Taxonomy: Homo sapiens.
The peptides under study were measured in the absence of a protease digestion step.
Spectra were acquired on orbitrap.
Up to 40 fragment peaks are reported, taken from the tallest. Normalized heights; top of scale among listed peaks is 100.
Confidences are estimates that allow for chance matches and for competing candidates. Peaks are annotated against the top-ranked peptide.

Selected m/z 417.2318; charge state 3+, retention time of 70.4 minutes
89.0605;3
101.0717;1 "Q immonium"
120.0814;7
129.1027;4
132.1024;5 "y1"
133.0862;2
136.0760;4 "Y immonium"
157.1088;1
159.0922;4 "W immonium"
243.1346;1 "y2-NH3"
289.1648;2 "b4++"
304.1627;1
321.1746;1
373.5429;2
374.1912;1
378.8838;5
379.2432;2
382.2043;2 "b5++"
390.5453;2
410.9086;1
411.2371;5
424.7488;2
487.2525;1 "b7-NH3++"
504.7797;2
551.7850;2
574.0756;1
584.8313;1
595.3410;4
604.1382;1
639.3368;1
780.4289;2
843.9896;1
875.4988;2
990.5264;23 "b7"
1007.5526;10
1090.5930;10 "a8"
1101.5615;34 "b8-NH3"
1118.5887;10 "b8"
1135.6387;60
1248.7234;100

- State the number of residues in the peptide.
  Peptide length = 9 residues.

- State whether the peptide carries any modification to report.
  No reportable modification.

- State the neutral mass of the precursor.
  1248.674 Da, obtained as 3 × (m/z − 1.00728).

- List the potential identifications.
  RYTRWINQL
Probability: 98%